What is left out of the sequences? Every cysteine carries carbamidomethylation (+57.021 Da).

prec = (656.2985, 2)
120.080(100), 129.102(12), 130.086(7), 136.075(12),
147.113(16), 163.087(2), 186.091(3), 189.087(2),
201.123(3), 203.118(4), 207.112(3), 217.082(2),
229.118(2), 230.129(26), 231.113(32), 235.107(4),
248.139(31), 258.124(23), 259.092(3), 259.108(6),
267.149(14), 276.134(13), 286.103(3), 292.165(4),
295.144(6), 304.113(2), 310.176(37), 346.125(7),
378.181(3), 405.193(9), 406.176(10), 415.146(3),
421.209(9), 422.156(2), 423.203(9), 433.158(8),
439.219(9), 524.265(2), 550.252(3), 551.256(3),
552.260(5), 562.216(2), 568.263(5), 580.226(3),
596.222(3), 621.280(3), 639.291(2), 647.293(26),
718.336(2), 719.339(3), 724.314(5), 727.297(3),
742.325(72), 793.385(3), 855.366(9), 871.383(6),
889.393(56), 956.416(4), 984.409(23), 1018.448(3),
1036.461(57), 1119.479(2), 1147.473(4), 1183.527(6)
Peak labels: 120.080: F immonium, 129.102: y1-H2O, 130.086: y1-NH3, 136.075: Y immonium, 147.113: y1, 189.087: int(SE-CO), 207.112: int(FS-CO), 217.082: int(SE), 235.107: int(FS), 248.139: a2, 258.124: b2-H2O, 259.092: int(EE), 259.108: b2-NH3, 267.149: int(FF-CO), 276.134: b2, 286.103: int(SSE-H2O), 292.165: y2-H2O, 295.144: int(FF), 304.113: int(SSE), 310.176: y2, 346.125: int(SEE), 405.193: b3-H2O, 406.176: b3-NH3, 421.209: y3-H2O, 422.156: int(EEY), 423.203: b3, 433.158: int(SSEE), 439.219: y3, 550.252: y4-H2O, 552.260: b4-H2O, 568.263: y4, 639.291: b5-H2O, 647.293: prec-H2O 2+, 724.314: y6-H2O, 742.325: y6, 855.366: b7-H2O, 871.383: y7-H2O, 889.393: y7, 984.409: b8-H2O, 1018.448: y8-H2O, 1036.461: y8, 1147.473: b9-H2O, 1183.527: y9
First choice: QFFFSSEEYK
ID confidence: confident
Elemental formula: C63H82N12O19; Theoretical neutral mass: 1310.5819 Da; Intensity explained: 85%; Bond coverage: 8 of 9; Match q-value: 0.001; Termini: one end was not made by the enzyme

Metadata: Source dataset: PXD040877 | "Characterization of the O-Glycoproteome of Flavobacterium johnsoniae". The biological source of the sample is Flavobacterium johnsoniae UW101. Recorded for this sample: strain: UW101; extract: SDS-PAGE gel bands, trypsin digest. Enzyme: trypsin. MS/MS acquired on Orbitrap Fusion Lumos.